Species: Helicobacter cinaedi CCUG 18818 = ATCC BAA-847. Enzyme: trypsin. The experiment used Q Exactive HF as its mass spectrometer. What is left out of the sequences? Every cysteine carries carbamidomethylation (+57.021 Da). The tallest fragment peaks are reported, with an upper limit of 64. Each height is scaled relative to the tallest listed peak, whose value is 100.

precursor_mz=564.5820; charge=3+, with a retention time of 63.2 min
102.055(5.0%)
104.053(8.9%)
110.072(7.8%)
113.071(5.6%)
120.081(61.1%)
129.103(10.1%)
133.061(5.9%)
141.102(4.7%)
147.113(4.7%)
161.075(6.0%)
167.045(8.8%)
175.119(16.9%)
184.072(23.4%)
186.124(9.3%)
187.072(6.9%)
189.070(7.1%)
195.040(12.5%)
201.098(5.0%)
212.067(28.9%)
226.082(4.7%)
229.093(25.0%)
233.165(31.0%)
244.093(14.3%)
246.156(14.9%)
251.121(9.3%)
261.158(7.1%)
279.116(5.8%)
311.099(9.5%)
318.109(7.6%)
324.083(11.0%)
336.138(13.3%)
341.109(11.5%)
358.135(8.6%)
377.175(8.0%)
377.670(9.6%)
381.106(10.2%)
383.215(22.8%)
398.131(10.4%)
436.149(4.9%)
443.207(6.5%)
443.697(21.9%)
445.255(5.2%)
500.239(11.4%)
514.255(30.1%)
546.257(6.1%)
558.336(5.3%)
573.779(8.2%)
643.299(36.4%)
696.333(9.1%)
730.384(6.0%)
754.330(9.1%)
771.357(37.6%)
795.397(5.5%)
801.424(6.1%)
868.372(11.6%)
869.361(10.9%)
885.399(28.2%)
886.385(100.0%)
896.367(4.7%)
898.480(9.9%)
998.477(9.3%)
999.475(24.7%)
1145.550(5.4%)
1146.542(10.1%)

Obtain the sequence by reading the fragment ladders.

For precursor m/z 564.5820 and charge 3+: neutral mass 1690.724 Da.

y ions read from the C-terminal end; the starting point is water plus a proton (19.018):
y1 175.119: +156.101 = R
y2 246.156: +71.037 = A
y3 383.215: +137.059 = H
y4 514.255: +131.040 = M
y5 643.299: +129.044 = E
y6 771.357: +128.058 = Q
y7 886.385: +115.028 = possibly D
y8 999.475: +113.090 = L/I
y9 1146.542: +147.067 = F
Mass difference, last y ion to MH+: 545.19 = a stretch of undetermined residues

Stepping through the b ions from the N-terminus, beginning from a proton (1.007):
b2 229.093: +228.086 = a gap, perhaps M + P, or N + N
b3 358.135: +129.042 = E

Across the two ladders, b 358.135 to the complement of y 1146.542: 188.06 = a gap, perhaps G + M, or S + T

The steps fix {228.086}E{188.06}FL{115.028}QEMHAR, where a mass stands for residues that they leave open. Leu and Ile weigh the same, so both are written L.

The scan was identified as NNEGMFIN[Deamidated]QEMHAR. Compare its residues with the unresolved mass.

NN weighs 228.086, for the gap of 228.086.
GM weighs 188.062, for the gap of 188.06.
N[Deamidated] weighs 115.027, for the gap of 115.028.
Whole peptide: calculated 1690.719 Da, measured 1690.724.

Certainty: confident
Ions assigned:
imm(E) 102.055
imm(M) 104.053
imm(H) 110.072
imm(F) 120.081
int GM-CO 161.075
y1 175.119
int EG 187.072
int GM 189.070
a2 201.098
b2-NH3 212.067
int NE-H2O 226.082
b2 229.093
int FI-CO 233.165
int NE 244.093
y2 246.156
int MF-CO 251.121
int FI 261.158
int MF 279.116
int GMF 336.138
b3-NH3 341.109
b3 358.135
y6-H2O 2+ 377.175
y6-NH3 2+ 377.670
y3 383.215
b4-NH3 398.131
y7 2+ 443.697
y8 2+ 500.239
y4 514.255
y9 2+ 573.779
y5 643.299
y6-NH3 754.330
y6 771.357
y7-H2O 868.372
y7-NH3 869.361
y7 886.385
y8 999.475
y9 1146.542